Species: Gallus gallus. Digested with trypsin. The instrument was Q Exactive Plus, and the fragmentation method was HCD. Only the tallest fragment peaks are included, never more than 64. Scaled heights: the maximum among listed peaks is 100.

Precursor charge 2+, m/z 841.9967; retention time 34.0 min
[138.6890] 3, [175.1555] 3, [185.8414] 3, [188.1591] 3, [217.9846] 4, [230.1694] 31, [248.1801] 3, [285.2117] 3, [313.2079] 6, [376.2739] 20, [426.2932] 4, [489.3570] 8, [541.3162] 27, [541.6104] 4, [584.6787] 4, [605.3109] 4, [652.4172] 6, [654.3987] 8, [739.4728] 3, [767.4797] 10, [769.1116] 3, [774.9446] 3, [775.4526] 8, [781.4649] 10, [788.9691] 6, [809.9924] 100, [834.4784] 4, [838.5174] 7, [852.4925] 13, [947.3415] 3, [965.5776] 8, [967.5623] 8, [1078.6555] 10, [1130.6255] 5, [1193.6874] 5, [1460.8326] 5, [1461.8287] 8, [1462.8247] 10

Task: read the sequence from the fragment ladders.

Taking the precursor at m/z 841.9967 with its charge of 2+, we get a neutral mass of 1681.979 Da.

y series | from C-terminus | start H2O + H+ (19.018):
y1 376.2739: +357.2561 = K(+229.16)
y2 489.3570: +113.0831 = L/I
y3 652.4172: +163.0602 = Y
y4 781.4649: +129.0477 = E
y5 852.4925: +71.0276 = A
y6 965.5776: +113.0851 = L/I
y7 1078.6555: +113.0779 = L/I
y8 1193.6874: +115.0319 = D
Delta mass, final y ion to intact peptide (MH+): 489.30 = a mass that would fit F + L/I, or L/I + M(+15.99), or P + Y, after taking off the terminal +229.16

Putting the steps together: <gap 489.30>DLLAEYLK[TMT6plex]. This is not a full sequence. Mass does not tell L from I, so L stands for either.

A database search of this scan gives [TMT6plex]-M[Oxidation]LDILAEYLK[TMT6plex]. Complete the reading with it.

489.30 Da is [TMT6plex]-M[Oxidation]L, whose residues add up to 489.282.
Calculated mass 1681.973 Da; observed 1681.979 Da.

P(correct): 99%
Identified fragments:
  376.27 y1 +K[TMT6plex]
  489.36 y2 +L
  652.42 y3 +Y
  781.46 y4 +E
  852.49 y5 +A
  965.58 y6 +L
  1078.66 y7 +I
  1193.69 y8 +D
  605.31 b3 +[TMT6plex]-M[Oxidation]LD
  834.48 y5-H2O
  541.32 b3-CH4SO
  654.40 b4-CH4SO
  767.48 b5-CH4SO
  838.52 b6-CH4SO
  967.56 b7-CH4SO
  1130.63 b8-CH4SO
  809.99 prec-CH4SO++
  230.17 intact tag